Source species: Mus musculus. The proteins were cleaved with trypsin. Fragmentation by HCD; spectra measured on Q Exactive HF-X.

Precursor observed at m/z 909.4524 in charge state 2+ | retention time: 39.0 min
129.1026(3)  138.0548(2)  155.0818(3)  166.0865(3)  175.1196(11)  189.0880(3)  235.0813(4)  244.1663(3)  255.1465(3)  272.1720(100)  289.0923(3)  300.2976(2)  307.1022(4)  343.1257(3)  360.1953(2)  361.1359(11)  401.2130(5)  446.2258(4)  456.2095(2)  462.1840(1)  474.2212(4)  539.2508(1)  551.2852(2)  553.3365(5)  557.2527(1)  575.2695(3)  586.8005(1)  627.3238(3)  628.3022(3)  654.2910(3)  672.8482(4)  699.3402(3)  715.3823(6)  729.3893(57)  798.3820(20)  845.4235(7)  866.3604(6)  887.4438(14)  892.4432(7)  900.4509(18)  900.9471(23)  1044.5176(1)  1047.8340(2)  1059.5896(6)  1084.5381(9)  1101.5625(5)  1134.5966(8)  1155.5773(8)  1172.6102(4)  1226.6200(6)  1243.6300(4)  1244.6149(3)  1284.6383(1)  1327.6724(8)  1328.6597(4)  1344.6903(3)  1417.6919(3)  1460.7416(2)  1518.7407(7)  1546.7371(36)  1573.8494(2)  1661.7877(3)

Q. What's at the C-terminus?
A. R, that is, arginine.

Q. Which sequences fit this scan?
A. STGDITAAGVTEASREPR (99%)

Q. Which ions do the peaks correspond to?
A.
y1 +R: 175.1196
y2 +P: 272.1720
y3 +E: 401.2130
y6 +ASR: 715.3823
y10: 1101.5625
y10 2+: 551.2852
y11 +A: 1172.6102
y11 2+: 586.8005
y12 +A: 1243.6300
y13 +T: 1344.6903
y13 2+: 672.8482
y14 2+ +I: 729.3893
b2 +ST: 189.0880
b4 +GD: 361.1359
b5 +I: 474.2212
b6 +T: 575.2695
b15: 1417.6919
b16 +E: 1546.7371
y2-NH3: 255.1465
y5-NH3: 627.3238
y10-NH3: 1084.5381
y11-NH3: 1155.5773
y12-NH3: 1226.6200
y13-NH3: 1327.6724
b4-H2O: 343.1257
b5-H2O: 456.2095
b6-H2O: 557.2527
b7-H2O: 628.3022
b8-H2O: 699.3402
a5: 446.2258
a16: 1518.7407
prec-H2O 2+: 900.4509
prec-NH3 2+: 900.9471

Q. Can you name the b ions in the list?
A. b2, b4, b5, b6, b15 and b16.